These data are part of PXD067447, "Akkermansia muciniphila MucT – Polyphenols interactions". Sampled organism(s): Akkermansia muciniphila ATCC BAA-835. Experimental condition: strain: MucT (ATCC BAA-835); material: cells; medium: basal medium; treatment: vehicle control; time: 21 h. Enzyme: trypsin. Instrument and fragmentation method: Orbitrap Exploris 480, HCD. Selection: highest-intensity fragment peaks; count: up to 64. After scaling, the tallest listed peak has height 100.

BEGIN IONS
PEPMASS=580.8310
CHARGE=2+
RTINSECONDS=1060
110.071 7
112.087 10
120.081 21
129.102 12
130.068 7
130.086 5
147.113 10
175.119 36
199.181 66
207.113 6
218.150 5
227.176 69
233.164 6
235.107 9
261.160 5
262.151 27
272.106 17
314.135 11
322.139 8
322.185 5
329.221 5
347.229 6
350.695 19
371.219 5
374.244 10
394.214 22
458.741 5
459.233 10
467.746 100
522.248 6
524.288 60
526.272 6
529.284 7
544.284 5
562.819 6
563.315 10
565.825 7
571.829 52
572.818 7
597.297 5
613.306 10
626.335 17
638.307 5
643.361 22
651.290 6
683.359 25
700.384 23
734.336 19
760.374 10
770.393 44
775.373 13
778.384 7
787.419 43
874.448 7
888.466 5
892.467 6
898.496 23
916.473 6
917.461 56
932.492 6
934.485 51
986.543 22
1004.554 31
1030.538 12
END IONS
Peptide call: ILFSGPSAGRR (prob. 50%) / LLFSGPSAGRR (prob. 50%)
Measured neutral mass: 1159.647 Da
Assigned peaks (first sequence):
y1	175.12
y6	643.36
y6^2	322.19
y7	700.38
y7^2	350.70
y8	787.42
y8^2	394.21
y9	934.49
y9^2	467.75
y10^2	524.29
b2	227.18
b3	374.24
b10	986.54
y5-NH3	529.28
y6-NH3	626.34
y7-NH3	683.36
y8-NH3	770.39
y9-H2O	916.47
y9-NH3	917.46
y9-H2O^2	458.74
y9-NH3^2	459.23
y10-NH3	1030.54
a2	199.18
prec-H2O^2	571.83
internal FS-CO	207.11
internal LF-CO	233.16
internal FS	235.11
internal LF	261.16
R-NH3 immonium	112.09
F immonium	120.08